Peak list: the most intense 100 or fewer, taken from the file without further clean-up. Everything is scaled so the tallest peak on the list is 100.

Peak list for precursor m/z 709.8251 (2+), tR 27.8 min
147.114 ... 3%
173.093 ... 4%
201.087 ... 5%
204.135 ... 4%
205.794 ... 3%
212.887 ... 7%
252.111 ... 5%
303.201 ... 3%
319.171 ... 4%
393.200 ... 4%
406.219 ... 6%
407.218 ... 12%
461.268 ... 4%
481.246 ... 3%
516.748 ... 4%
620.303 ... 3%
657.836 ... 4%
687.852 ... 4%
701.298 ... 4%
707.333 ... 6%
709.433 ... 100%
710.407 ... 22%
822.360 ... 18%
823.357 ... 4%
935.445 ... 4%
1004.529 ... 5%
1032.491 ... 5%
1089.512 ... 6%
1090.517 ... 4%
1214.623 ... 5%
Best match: AEEGPIDSSVDGSR
Confidence in the match: almost certain, 99%
Lower-ranked matches: none close
Chemical formula: C56H91N17O26
Calculated monoisotopic mass: 1417.6321 Da
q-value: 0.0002
Measured neutral mass: 1417.636 Da
Stretches of unproven order: A1-E2, S9-D11, G12-R14
Peak identities:
y8 822.36
y11 1089.51
y7 707.33
b2 201.09
y10 1032.49
y11 13C 1090.52
y3 319.17
y10^2+ 516.75
y8 13C 823.36
a2 173.09
y9 935.45
y6 620.30

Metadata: The sample was taken from Brucella abortus. Digestion was done with trypsin. The instrument used was Q Exactive.